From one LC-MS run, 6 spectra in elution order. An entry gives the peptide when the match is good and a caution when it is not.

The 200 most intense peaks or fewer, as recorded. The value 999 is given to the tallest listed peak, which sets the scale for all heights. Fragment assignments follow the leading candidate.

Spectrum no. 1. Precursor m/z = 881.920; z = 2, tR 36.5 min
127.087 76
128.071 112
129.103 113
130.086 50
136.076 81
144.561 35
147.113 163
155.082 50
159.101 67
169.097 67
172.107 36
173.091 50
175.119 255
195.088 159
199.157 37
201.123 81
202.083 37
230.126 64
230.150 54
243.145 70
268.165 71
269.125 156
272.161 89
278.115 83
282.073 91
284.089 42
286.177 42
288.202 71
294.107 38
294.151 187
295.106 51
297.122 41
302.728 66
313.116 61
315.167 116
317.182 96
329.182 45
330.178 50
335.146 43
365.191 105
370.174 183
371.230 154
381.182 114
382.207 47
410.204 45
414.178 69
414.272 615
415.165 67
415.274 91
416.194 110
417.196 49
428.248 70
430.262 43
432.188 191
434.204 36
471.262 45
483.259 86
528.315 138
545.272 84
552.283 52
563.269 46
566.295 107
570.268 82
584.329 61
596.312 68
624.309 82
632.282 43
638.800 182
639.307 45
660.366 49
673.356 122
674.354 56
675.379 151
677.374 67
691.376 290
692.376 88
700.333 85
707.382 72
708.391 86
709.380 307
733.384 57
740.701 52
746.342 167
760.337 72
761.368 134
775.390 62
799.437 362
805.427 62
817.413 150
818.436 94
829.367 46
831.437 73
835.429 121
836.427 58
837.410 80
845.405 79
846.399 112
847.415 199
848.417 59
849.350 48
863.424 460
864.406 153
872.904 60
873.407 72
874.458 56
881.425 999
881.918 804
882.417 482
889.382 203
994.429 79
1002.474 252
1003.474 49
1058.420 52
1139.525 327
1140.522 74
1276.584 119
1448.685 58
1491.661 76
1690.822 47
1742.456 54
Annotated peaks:
mz,ion
272.16,b(3)
315.17,y(3)
329.18,internal ISQ
381.18,b(7)(2+)
471.26,y(4)
570.27,y(9)(2+)
596.31,a(6)
624.31,b(6)
638.80,y(10)(2+)
639.31,y(10)(2+) 13C
746.34,y(12)(2+)
760.34,y(6)
761.37,b(7)
837.41,b(14)(2+)
872.90,parent-H2O(2+)
873.41,parent-NH3(2+)
874.46,b(8)
881.92,parent(2+)
882.42,parent(2+) 13C
889.38,y(7)
1002.47,y(8)
1003.47,y(8) 13C
1139.53,y(9)
1140.52,y(9) 13C
1276.58,y(10)
1448.69,b(12)
1491.66,y(12)
First choice: SAISQHHIEQ[+0.9840]C[+57.0215]RPQA, probability 90%; else SAISQHHIEQC[+57.0215]RPQ[+0.9840]A, probability 10%

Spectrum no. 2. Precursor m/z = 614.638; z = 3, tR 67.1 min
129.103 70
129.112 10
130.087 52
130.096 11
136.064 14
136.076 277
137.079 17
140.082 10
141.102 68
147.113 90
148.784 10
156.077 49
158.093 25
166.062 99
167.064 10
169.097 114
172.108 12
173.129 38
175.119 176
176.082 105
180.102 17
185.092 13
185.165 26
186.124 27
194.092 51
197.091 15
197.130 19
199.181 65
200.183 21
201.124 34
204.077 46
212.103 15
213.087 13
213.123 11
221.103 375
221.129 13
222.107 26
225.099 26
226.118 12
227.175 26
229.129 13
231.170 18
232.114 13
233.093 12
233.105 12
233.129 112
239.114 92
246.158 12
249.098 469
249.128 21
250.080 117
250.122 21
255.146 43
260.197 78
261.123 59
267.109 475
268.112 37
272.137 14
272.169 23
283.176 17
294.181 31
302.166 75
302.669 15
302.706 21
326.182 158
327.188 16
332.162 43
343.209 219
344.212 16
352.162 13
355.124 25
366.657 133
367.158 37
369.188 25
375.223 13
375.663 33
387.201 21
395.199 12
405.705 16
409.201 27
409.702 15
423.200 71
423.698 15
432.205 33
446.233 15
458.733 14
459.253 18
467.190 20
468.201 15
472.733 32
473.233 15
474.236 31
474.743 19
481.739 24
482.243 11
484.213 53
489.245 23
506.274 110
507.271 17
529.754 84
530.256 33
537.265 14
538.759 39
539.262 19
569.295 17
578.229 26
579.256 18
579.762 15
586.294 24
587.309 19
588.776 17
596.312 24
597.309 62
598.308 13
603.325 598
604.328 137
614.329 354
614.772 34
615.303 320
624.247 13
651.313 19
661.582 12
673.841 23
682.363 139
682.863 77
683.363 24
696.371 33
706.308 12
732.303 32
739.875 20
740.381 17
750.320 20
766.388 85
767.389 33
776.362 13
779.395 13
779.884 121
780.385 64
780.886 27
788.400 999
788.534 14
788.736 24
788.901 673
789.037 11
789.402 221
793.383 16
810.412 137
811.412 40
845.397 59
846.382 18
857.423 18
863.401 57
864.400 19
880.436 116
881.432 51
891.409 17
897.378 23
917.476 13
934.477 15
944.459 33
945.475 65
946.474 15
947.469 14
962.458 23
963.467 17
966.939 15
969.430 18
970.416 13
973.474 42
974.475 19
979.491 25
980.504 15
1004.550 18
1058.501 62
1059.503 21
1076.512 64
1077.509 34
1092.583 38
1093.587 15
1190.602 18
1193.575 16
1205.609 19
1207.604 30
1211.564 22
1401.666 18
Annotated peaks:
mz,ion
136.08,immonium Y
137.08,immonium Y 13C
141.10,internal PA-CO
158.09,y(1)-NH3
169.10,internal PA
172.11,y(3)(2+)
175.12,y(1)
185.09,internal PD-CO
213.09,internal PD
229.13,y(2)-NH3
233.13,internal YP-CO
239.11,a(2)
246.16,y(2)
249.10,b(2)-H2O
261.12,internal YP
267.11,b(2)
268.11,b(2) 13C
272.14,internal DR
302.17,y(5)(2+)
302.67,y(5)(2+) 13C
326.18,y(3)-NH3
327.19,y(3)-NH3 13C
332.16,internal YPA
343.21,y(3)
344.21,y(3) 13C
366.66,b(6)-H2O(2+)
367.16,b(6)-H2O(2+) 13C
369.19,internal PDR
375.66,b(6)(2+)
423.20,b(7)-H2O(2+)
423.70,b(7)-H2O(2+) 13C
432.21,b(7)(2+)
472.73,b(8)-H2O(2+)
473.23,b(8)-H2O(2+) 13C
474.24,internal VNYP
481.74,b(8)(2+)
482.24,b(8)(2+) 13C
484.21,internal PDRD
489.25,y(4)-NH3
506.27,y(4)
529.75,b(9)-H2O(2+)
530.26,b(9)-H2O(2+) 13C
538.76,b(9)(2+)
539.26,b(9)(2+) 13C
586.29,y(5)-NH3
603.33,y(5)
604.33,y(5) 13C
673.84,y(11)-NH3(2+)
682.36,y(11)(2+)
682.86,y(11)(2+) 13C
683.36,y(11)(2+) 13C2
696.37,internal PDRDLV
732.30,b(6)-H2O
739.88,y(12)(2+)
740.38,y(12)(2+) 13C
750.32,b(6)
766.39,y(6)
767.39,y(6) 13C
779.40,y(13)-H2O(2+)
779.88,y(13)-NH3(2+)
780.39,y(13)-NH3(2+) 13C
780.89,y(13)-NH3(2+) 13C2
788.40,y(13)(2+)
788.90,y(13)(2+) 13C
789.40,y(13)(2+) 13C2
845.40,b(7)-H2O
846.38,b(7)-NH3
863.40,b(7)
864.40,b(7) 13C
880.44,y(7)
881.43,y(7) 13C
944.46,b(8)-H2O
979.49,y(8)
1058.50,b(9)-H2O
1059.50,b(9)-H2O 13C
1076.51,b(9)
1077.51,b(9) 13C
1092.58,y(9)
1093.59,y(9) 13C
1207.60,y(10)
First choice: EHPDRDLVNYPYPAR, probability 99%

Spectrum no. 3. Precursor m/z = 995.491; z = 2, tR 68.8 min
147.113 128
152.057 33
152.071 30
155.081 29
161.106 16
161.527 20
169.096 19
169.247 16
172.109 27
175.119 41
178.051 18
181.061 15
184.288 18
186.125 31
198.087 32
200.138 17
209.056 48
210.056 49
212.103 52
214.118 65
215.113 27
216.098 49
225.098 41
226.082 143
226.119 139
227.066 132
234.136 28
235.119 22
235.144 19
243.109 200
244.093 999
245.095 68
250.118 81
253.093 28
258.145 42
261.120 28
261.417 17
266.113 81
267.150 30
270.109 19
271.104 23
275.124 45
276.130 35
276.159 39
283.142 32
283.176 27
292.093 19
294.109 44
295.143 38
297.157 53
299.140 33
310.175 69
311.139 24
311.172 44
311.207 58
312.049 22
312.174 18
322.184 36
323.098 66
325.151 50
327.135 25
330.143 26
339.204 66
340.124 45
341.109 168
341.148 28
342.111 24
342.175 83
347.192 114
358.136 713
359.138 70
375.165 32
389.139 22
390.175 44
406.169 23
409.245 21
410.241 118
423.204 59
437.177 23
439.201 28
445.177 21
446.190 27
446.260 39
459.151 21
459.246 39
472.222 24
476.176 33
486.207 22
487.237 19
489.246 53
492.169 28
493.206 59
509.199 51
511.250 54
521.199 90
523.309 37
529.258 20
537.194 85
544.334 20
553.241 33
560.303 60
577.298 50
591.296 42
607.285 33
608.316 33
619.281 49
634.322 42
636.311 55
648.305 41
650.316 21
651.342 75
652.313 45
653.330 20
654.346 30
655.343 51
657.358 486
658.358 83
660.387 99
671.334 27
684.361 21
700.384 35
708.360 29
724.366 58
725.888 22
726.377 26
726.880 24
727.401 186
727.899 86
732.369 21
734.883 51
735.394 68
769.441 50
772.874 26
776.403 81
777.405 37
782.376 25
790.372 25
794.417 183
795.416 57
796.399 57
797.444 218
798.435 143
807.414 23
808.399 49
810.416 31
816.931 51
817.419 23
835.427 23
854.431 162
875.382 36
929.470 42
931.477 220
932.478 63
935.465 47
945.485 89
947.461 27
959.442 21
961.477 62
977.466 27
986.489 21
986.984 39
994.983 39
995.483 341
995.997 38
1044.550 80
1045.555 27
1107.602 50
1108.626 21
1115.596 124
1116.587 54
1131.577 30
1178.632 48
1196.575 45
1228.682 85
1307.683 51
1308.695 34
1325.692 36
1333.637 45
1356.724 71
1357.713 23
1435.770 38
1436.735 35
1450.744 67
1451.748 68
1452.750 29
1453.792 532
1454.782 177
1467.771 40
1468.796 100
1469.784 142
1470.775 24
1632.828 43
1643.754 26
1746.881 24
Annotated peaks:
mz,ion
147.11,y(1)
186.13,internal NV-CO
212.10,internal PN
214.12,internal NV
215.11,internal QN-CO
216.10,a(2)
226.08,b(2)-H2O
227.07,b(2)-NH3
235.12,internal HP
243.11,internal QN
244.09,b(2)
245.10,b(2) 13C
258.15,y(2)-H2O
275.12,internal HH
276.16,y(2)
311.17,internal PNV
312.17,internal PNV 13C
330.14,a(3)
340.12,b(3)-H2O
341.11,b(3)-NH3
342.11,b(3)-NH3 13C
347.19,y(3)
358.14,b(3)
359.14,b(3) 13C
406.17,internal QNY
446.26,y(4)
459.25,internal AIHH
493.21,a(4)
511.25,internal PNVAE
521.20,b(4)
560.30,y(5)
657.36,y(6)
658.36,y(6) 13C
735.39,y(14)(2+)
772.87,b(14)(2+)
776.40,y(7)-H2O
777.41,y(7)-H2O 13C
794.42,y(7)
795.42,y(7) 13C
816.93,y(15)(2+)
875.38,b(8)
929.47,y(17)-NH3(2+)
931.48,y(8)
932.48,y(8) 13C
986.49,parent-H2O(2+)
986.98,parent-NH3(2+)
1044.55,y(9)
1045.56,y(9) 13C
1115.60,y(10)
1196.58,b(11)
1228.68,y(11)
1333.64,b(12)
1356.72,y(13)
1469.78,y(14)
1470.78,y(14) 13C
1632.83,y(15)
1746.88,y(16)
First choice: DQNYP[+15.9949]GAIAIHHPNVAEK, probability 40%; else something unlisted, probability 60%

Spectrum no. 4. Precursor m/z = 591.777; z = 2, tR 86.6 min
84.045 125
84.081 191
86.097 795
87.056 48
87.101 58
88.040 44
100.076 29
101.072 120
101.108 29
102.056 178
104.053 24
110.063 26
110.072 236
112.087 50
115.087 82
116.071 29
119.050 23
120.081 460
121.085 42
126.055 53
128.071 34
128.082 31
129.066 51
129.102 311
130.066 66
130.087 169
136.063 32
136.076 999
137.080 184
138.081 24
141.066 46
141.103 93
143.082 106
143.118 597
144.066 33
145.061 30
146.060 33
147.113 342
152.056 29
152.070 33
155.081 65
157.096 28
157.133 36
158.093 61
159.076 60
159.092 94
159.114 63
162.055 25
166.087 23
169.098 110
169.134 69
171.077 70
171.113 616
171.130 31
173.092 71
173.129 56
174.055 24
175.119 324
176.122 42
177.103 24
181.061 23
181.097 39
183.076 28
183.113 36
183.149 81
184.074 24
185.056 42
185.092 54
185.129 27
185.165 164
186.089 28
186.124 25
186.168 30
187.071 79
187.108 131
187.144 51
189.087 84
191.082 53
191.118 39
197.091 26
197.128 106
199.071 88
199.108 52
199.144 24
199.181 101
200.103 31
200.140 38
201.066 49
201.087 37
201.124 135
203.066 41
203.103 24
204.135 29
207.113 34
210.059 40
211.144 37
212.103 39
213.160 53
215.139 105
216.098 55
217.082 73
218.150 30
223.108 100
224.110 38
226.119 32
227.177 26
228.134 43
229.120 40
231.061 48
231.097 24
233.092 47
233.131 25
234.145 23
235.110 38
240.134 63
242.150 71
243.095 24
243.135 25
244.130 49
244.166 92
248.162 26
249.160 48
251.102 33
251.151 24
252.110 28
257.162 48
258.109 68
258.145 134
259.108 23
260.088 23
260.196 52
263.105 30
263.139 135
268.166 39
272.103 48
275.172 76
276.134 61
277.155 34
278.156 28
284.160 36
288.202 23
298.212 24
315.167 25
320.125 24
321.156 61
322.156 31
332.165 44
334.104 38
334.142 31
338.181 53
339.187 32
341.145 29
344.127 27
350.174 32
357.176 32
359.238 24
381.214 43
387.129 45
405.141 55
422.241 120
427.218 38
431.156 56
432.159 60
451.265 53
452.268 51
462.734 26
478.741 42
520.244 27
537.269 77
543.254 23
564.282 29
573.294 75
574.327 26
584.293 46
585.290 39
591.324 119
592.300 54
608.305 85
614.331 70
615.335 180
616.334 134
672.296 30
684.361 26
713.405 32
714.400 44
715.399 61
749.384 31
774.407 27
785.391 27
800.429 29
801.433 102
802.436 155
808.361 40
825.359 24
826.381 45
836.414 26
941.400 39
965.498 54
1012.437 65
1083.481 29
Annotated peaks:
mz,ion
84.05,immonium Q-NH3
84.08,immonium K-NH3
88.04,immonium D
101.07,immonium Q
101.11,immonium K
120.08,immonium F
121.09,immonium F 13C
129.10,y(1)-H2O
130.09,y(1)-NH3
143.12,a(2)
147.11,y(1)
159.09,immonium W
171.11,b(2)
242.15,b(3)
257.16,y(2)-H2O
258.11,internal AAD
258.15,y(2)-NH3
275.17,y(2)
334.14,internal ADF
357.18,b(4)
405.14,internal ADW[+31.9898]
422.24,y(3)
520.24,y(4)-NH3
537.27,y(4)
608.31,y(5)
808.36,y(6)-H2O
826.38,y(6)
941.40,y(7)
1012.44,y(8)
1083.48,y(9)
First choice: VAADW[+31.9898]ADFQK, probability 90%

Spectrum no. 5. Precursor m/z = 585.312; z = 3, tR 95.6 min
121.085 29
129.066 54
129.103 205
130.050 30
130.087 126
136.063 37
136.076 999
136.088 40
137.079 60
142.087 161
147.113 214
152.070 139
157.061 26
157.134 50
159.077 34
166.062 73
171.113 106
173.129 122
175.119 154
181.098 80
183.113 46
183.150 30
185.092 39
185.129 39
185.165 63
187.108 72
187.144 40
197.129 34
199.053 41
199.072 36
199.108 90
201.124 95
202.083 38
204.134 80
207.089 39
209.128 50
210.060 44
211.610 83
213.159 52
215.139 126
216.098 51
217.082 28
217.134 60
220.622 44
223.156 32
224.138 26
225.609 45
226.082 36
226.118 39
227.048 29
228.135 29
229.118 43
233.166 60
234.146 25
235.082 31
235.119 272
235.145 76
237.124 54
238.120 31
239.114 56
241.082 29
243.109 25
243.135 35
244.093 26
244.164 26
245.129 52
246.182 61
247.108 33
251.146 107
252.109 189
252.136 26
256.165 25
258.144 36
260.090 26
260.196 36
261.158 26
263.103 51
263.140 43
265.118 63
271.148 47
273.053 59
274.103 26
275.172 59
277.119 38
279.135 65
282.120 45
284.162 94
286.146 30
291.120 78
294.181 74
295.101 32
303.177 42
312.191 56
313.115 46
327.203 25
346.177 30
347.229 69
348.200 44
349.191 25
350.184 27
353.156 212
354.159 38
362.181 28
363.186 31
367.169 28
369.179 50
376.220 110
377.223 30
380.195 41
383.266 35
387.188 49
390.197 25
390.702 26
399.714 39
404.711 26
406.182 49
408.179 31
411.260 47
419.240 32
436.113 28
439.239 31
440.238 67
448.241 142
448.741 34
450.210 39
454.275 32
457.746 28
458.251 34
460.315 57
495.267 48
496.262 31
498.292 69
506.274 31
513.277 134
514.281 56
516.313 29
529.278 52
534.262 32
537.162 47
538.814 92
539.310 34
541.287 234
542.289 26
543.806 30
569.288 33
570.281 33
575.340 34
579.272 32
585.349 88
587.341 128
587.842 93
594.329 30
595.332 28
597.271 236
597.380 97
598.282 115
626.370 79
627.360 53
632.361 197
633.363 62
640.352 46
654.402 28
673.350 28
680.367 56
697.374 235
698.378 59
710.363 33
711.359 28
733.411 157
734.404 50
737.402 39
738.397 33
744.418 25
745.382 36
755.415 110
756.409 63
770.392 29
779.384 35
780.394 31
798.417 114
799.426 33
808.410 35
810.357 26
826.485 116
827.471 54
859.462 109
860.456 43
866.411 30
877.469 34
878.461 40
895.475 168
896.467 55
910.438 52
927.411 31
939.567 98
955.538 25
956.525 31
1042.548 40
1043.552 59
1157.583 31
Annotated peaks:
mz,ion
175.12,y(1)
220.62,y(3)(2+)
256.17,a(2)
271.15,y(4)(2+)
284.16,b(2)
286.15,y(2)-NH3
303.18,y(2)
349.19,y(6)(2+)
390.70,y(7)-H2O(2+)
399.71,y(7)(2+)
439.24,y(8)-H2O(2+)
440.24,y(3)
448.24,y(8)(2+)
448.74,y(8)(2+) 13C
498.29,b(4)
529.28,b(9)(2+)
541.29,y(4)
542.29,y(4) 13C
570.28,y(10)-H2O(2+)
640.35,y(5)
697.37,y(6)
698.38,y(6) 13C
744.42,b(6)
798.42,y(7)
799.43,y(7) 13C
859.46,b(7)
877.47,y(8)-H2O
878.46,y(8)-NH3
895.48,y(8)
956.53,b(8)
1157.58,y(10)
First choice: K[+58.0055]PTLVFDPTGVTHQR, probability 60%; else something unlisted, probability 40%

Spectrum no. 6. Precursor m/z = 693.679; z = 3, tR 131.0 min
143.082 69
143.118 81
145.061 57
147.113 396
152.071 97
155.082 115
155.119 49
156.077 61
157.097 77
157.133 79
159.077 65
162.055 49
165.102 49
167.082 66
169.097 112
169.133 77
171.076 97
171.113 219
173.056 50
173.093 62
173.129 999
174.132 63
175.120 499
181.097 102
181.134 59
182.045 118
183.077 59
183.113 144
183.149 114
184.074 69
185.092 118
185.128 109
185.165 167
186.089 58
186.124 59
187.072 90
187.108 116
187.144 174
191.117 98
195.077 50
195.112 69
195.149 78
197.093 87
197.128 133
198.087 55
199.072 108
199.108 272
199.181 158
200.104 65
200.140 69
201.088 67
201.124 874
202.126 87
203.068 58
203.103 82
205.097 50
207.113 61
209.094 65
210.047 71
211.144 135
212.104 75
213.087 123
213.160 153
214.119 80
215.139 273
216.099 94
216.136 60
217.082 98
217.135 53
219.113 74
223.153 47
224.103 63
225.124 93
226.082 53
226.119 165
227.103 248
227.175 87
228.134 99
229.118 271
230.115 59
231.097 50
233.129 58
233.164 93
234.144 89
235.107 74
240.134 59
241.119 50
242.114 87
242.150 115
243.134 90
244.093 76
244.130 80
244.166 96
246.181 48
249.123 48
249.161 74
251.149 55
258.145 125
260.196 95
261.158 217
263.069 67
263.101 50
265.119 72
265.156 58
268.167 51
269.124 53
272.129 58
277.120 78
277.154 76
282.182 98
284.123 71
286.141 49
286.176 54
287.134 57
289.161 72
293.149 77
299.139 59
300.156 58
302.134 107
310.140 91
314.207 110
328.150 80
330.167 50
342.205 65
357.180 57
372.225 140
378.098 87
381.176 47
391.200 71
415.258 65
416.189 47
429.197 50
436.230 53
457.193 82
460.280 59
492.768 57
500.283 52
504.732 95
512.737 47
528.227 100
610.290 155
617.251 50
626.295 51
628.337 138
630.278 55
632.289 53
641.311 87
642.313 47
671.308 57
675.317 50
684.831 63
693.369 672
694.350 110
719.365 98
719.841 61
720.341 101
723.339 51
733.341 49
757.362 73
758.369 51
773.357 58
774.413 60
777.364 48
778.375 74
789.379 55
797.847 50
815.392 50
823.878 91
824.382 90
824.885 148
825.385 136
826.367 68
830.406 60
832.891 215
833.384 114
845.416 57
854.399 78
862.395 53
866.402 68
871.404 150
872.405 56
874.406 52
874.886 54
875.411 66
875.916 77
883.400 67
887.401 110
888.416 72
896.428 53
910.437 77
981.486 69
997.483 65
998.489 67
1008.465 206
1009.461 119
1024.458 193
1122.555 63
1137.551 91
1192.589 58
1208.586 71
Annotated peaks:
mz,ion
173.13,a(2)
174.13,a(2) 13C
175.12,y(1)
183.11,b(2)-H2O
201.12,b(2)
202.13,b(2) 13C
284.12,internal TEA-H2O
289.16,y(2)
302.13,internal TEA
310.14,internal TPE-H2O
314.21,b(3)
328.15,internal TPE
415.26,b(4)
429.20,internal TPET
436.23,y(3)
457.19,internal PETE
512.74,y(8)(2+)
528.23,internal PETEA
610.29,y(5)
641.31,internal PETEAL
642.31,internal PETEAL 13C
719.84,y(12)(2+)
720.34,y(12)(2+) 13C
757.36,y(6)
758.37,y(6) 13C
823.88,y(14)-H2O(2+)
824.38,y(14)-H2O(2+) 13C
824.89,y(14)-H2O(2+) 13C2
825.39,y(14)-H2O(2+) 13C3
832.89,y(14)(2+)
871.40,y(7)
872.41,y(7) 13C
874.41,y(15)-H2O(2+)
874.89,y(15)-NH3(2+)
883.40,y(15)(2+)
1024.46,y(8)
1137.55,y(9)
1208.59,y(10)
First choice: SLITPETEALH[+15.9949]NFSSFNR, probability 45%; else SLITP[+15.9949]ETEALHNFSSFNR, probability 20%; else something unlisted, probability 35%

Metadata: The study's record names Caenorhabditis elegans and Homo sapiens. Cleaved with trypsin. The instrument in this experiment was Q Exactive HF; ions were fragmented by HCD.